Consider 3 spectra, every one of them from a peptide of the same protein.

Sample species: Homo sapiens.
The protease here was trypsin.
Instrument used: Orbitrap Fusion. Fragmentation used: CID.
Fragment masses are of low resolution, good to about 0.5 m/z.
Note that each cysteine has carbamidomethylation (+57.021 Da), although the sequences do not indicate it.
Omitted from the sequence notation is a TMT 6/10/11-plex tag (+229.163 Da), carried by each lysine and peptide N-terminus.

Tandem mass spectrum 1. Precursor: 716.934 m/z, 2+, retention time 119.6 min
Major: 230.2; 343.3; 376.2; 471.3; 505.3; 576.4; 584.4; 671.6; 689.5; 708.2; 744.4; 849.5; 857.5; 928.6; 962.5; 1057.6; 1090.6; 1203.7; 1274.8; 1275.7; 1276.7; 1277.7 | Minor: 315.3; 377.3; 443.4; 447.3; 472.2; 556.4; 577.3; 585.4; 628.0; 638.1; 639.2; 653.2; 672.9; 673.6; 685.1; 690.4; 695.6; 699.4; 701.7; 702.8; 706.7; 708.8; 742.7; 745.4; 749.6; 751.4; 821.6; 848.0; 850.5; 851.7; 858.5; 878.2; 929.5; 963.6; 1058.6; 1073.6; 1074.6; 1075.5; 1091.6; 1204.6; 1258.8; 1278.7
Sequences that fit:
  LQLCLAEK 99%
Ion assignments:
376.2 y1
471.3 b2
708.2 prec-H2O^2+
1090.6 y7
962.5 y6
849.5 y5
576.4 y3
505.3 y2
1057.6 b7
343.3 b1
584.4 b3
689.5 y4
928.6 b6
857.5 b5
744.4 b4
315.3 a1
850.5 y5 isotope
1091.6 y7 isotope
963.6 y6 isotope
1058.6 b7 isotope
1073.6 y7-NH3
472.2 b2 isotope
577.3 y3 isotope
690.4 y4 isotope
858.5 b5 isotope
556.4 a3
585.4 b3 isotope
443.4 a2
745.4 b4 isotope
377.3 y1 isotope
929.5 b6 isotope
1074.6 y7-NH3 isotope

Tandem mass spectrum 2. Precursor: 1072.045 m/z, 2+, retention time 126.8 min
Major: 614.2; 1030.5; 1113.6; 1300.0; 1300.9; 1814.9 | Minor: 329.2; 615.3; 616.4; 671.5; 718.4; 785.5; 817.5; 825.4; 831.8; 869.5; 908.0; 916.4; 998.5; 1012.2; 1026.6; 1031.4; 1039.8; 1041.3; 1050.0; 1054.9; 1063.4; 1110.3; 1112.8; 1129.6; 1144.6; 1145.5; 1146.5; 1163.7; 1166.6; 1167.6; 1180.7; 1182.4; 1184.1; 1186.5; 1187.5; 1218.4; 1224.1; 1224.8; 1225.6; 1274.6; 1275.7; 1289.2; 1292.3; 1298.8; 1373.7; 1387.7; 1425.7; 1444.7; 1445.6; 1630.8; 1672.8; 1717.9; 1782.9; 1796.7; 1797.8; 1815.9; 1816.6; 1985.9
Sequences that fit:
  VPSWGLEDNVVCSQPAR 99%
Ion assignments:
1814.9 y16
1030.5 y9
1113.6 b8
1444.7 y13
1815.9 y16 isotope
329.2 b1
1063.4 prec-H2O^2+
1145.5 y10
718.4 y6
908.0 y16^2+
817.5 y7
1274.6 y11
1031.4 y9 isotope
1387.7 y12
998.5 b7
869.5 b6
1782.9 b14-H2O
916.4 y8
1298.8 a10
1445.6 y13 isotope
1425.7 b11
1275.7 y11 isotope
671.5 a4
1672.8 b13
1146.5 y10 isotope
1630.8 y14
1717.9 y15

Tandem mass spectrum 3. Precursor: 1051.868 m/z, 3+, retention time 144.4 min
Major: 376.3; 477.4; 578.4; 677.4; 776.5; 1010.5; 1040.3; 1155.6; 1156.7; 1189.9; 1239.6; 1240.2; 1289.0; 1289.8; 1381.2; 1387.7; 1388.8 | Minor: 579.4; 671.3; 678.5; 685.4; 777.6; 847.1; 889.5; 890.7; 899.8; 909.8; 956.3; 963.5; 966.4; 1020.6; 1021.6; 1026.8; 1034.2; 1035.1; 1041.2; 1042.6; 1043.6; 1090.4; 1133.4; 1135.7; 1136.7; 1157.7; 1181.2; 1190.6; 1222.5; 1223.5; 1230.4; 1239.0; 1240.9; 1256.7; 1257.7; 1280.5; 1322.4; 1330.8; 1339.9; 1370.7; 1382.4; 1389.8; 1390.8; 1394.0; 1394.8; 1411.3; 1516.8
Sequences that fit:
  ASSPVEELLTMEDEGNSDMLVVTTK 99%
Ion assignments:
677.4 y4
578.4 y3
1289.0 b22^2+
1155.6 b9
376.3 y1
776.5 y5
1010.5 b17^2+
1239.6 b21^2+
1388.8 b11 isotope
477.4 y2
1387.7 b11
1156.7 b9 isotope
1189.9 b20^2+
678.5 y4 isotope
1256.7 b10
777.6 y5 isotope
1257.7 b10 isotope
889.5 y6
1222.5 y9
579.4 y3 isotope
1516.8 b12
671.3 b5
1042.6 b8
1135.7 y8
1020.6 y7
909.8 b15^2+
966.4 b16^2+
890.7 y6 isotope

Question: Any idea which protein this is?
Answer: Tax1-binding protein 1 (TAX1BP1, Q86VP1).

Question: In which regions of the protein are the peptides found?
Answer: ASSPVEELLTMEDEGNSDMLVVTTK (122-146), LQLCLAEK (325-332), VPSWGLEDNVVCSQPAR (664-680).

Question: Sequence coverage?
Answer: 50 of its 789 residues (6%).